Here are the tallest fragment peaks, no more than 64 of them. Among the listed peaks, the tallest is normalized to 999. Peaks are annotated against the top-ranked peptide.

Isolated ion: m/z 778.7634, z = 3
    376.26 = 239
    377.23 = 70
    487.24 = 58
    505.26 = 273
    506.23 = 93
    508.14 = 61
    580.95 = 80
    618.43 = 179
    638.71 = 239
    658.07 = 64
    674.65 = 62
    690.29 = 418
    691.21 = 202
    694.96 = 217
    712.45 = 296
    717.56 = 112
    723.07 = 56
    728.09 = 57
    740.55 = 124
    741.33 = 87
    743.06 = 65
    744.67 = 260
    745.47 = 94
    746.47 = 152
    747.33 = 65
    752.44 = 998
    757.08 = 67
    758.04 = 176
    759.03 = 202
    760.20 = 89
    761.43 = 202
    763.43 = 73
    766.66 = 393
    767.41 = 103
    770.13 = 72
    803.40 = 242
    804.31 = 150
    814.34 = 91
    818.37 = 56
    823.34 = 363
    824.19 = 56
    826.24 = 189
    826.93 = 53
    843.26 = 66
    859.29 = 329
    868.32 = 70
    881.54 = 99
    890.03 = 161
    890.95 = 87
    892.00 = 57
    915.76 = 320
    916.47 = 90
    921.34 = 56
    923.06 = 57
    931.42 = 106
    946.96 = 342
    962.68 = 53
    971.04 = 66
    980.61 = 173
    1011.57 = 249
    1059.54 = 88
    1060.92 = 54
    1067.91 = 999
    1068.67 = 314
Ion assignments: 690.29 -> y6, 803.40 -> y7 +L, 580.95 -> y8++ +K(tmt), 638.71 -> y9++ +D, 694.96 -> y10++ +L, 744.67 -> y11++ +V, 826.24 -> y12++ +Y, 890.03 -> y13++ +Q, 946.96 -> y14++ +L, 1067.91 -> y16++ +LE, 1059.54 -> b9, 766.66 -> b11++ +DK(tmt), 823.34 -> b12++ +L, 691.21 -> y6 iso1, 804.31 -> y7 iso1
Possible peptides:
* TVLELQYVLDK(tmt)LGDDEVR 99%
Modified residues: a TMT 6/10/11-plex tag on K11
Explained intensity: 39%
Cleavages seen: 10 of 17
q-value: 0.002
Protein: Caprin-1 (CAPRIN1, Q14444)
Location: 148-165
Organism: Homo sapiens
Residues the ladder does not order: T1-V2, L3-E4, G13-R18

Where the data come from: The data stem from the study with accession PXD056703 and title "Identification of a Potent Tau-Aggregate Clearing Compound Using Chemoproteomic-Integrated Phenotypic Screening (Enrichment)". The analysed material came from Homo sapiens. Chemoproteomic target identification for a tau-aggregate clearing compound: SH-SY5Y cells were treated with photoaffinity/alkyne probe compounds with or without excess competitor compound, and probe-labelled proteins were enriched and quantified by TMT multiplexing. The study aims to find the protein targets (e.g. ER thioredoxin-domain proteins) that mediate tau aggregate clearance. Live SH-SY5Y cells treated with probe (5 µM) ± competitor (25 µM) 30 min; lysis, CuAAC click to biotin-azide, MeOH/CHCl3 precipitation, reduction/alkylation, streptavidin enrichment, on-bead trypsin digestion, TMT labelling, fractionation; Orbitrap Fusion Lumos. Peptides were produced with trypsin as the protease. The spectra come from Orbitrap Fusion Lumos, and fragmentation was by CID. Fragment tolerance: 0.5 m/z.